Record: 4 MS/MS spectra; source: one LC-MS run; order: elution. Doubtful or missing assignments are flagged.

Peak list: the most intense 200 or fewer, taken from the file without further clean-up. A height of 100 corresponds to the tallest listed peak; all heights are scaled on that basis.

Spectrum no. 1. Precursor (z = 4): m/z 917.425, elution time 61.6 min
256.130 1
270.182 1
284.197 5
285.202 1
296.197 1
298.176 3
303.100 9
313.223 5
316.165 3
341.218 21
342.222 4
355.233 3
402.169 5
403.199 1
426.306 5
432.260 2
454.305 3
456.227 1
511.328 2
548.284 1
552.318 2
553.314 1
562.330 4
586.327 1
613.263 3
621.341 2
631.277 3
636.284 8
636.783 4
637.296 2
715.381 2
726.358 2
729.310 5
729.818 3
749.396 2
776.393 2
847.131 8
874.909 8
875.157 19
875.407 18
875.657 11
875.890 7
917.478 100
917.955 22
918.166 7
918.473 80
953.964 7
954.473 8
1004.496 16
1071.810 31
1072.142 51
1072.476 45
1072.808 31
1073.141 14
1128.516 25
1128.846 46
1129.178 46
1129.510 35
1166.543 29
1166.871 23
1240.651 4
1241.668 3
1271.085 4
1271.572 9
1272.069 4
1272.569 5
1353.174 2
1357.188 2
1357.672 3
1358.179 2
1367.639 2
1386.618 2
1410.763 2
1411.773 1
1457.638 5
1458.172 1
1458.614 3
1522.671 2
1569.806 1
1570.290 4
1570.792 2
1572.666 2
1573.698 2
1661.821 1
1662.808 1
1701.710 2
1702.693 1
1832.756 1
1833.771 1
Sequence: none found

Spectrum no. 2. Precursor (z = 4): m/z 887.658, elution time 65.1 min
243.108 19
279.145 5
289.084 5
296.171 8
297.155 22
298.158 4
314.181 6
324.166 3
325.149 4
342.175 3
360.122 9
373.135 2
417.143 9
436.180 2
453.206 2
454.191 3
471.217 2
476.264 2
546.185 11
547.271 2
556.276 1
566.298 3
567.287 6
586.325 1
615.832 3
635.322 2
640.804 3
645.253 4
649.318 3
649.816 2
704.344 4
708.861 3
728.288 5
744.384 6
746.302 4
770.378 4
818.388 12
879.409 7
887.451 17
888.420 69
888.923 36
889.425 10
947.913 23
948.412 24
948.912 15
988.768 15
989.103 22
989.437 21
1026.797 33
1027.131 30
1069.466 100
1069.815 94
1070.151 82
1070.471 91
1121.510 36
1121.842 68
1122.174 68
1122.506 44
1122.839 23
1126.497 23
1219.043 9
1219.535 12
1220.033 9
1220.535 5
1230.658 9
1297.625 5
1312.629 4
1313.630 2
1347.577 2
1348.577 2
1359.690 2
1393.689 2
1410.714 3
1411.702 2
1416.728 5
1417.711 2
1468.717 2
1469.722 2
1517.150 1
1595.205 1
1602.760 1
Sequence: ANGVEINREQWIQDAE(-18.01)ECDRAGSVATCQAVM(+15.99)R (very low, 10%); ANGVEINREQWIQDAEE(-18.01)CDRAGSVATCQAVM(+15.99)R (very low, 10%); ANGVEINREQWIQDAEECDRAGS(-18.01)VATCQAVM(+15.99)R (very low, 5%); ANGVEINREQWIQDAEECD(-18.01)RAGSVATCQAVM(+15.99)R (very low, 5%); something else (medium, 70%)
Fragment annotation, assuming the first:
y18^2	947.91
y20^2	1069.47
y22^2	1219.04
y24^2	1347.58
y26^3	988.77
y30^3	1121.51
b3	243.11
b4	342.18
b5	471.22
b10^2	556.28
b11	1297.63
b11^2	649.32
b12	1410.71
y28-17^2	1595.21
b4-18	324.17
b4-17	325.15
b5-18	453.21
b5-17	454.19
b6-18	566.30
b10-18^2	547.27
b11-17^2	640.80
b12-17	1393.69
b14-18^2	818.39
a4	314.18
b11^2 iso1	649.82
y18^2 iso1	948.41
y18^2 iso2	948.91
y26^3 iso1	989.10
y26^3 iso2	989.44
y30^3 iso1	1121.84
y30^3 iso2	1122.17
y30^3 iso3	1122.51
y22^2 iso1	1219.54
y22^2 iso2	1220.03
y22^2 iso3	1220.54

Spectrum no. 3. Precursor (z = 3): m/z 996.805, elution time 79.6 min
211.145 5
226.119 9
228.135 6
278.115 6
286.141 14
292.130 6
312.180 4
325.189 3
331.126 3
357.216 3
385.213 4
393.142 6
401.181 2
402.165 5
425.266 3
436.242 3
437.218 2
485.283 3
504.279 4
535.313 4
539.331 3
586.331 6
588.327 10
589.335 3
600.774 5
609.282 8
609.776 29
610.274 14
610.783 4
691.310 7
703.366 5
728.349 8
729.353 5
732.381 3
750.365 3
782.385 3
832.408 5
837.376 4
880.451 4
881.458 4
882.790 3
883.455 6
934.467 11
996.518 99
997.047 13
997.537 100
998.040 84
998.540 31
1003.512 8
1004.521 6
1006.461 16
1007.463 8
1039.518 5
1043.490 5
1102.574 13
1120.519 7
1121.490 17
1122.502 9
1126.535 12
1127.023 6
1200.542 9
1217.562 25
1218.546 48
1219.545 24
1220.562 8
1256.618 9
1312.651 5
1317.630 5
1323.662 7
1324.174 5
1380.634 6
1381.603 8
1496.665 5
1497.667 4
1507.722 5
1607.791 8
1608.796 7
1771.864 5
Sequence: GLDVEDVKFVINYDYPN(+0.98)SSEDYIHR (fairly high, 90%)
Explained intensity: 37%
Fragment annotation:
y2	312.18
y3	425.27
y4	588.33
y5	703.37
y6	832.41
y8	1006.46
y9	1121.49
y10	1218.55
y10^2	609.78
y11	1381.60
y11^2	691.31
b3	286.14
b4	385.21
b7	728.35
b9	1003.51
b10	1102.57
b14	1607.79
b16^2	934.47
y10-18	1200.54
y10-18^2	600.77
a4	357.22
IN internal	228.14
NY internal	278.12
NYD internal	393.14
y4 iso1	589.34
y10^2 iso1	610.27
b7 iso1	729.35
b9 iso1	1004.52
y8 iso1	1007.46
y9 iso1	1122.50
y10 iso1	1219.55
b14 iso1	1608.80

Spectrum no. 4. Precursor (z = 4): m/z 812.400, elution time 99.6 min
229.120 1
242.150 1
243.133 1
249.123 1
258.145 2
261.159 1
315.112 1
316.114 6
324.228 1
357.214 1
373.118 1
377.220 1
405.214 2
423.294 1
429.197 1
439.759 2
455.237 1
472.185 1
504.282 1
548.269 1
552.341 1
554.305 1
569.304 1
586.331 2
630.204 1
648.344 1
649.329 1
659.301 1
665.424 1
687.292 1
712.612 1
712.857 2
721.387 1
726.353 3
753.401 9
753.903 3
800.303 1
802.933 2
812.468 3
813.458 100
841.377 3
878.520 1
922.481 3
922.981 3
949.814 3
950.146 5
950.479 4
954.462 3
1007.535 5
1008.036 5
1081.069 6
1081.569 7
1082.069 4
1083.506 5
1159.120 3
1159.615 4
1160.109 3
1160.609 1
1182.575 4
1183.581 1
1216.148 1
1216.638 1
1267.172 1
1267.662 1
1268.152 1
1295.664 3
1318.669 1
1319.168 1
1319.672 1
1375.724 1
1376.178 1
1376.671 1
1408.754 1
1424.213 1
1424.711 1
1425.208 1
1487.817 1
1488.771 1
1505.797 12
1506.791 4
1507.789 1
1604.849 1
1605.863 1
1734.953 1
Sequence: ANPDPNCCLGVFGLSLYTTERDLREVFSK with an M+2 precursor (fairly high, 85%); something else (very low, 15%)
Explained intensity: 27%
Fragment annotation:
y7	878.52
y7^2	439.76
y15^2	922.48
y17^2	1007.54
y18^2	1081.07
y20^2	1159.12
y22^2	1267.17
y23^2	1318.67
y25^2	1424.21
y25^3	949.81
GLS internal	258.15
PNC internal	315.11
FGLS internal	405.21
PDPNCC internal	630.20
y15^2 iso1	922.98
y25^3 iso1	950.15
y25^3 iso2	950.48
y17^2 iso1	1008.04
y18^2 iso1	1081.57
y18^2 iso2	1082.07
y20^2 iso1	1159.62
y20^2 iso2	1160.11
y20^2 iso3	1160.61
y23^2 iso1	1319.17
y23^2 iso2	1319.67
y25^2 iso1	1424.71
y25^2 iso2	1425.21

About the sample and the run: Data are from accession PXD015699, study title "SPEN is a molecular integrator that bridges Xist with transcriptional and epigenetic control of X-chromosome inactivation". Sampled organism(s): Mus musculus. Experimental condition: material: nuclear extract; extract: GFP-trap immunoprecipitate. Enzymatic digestion was performed using trypsin. The peptide ions were fragmented by HCD; the mass spectrometer was Q Exactive HF-X.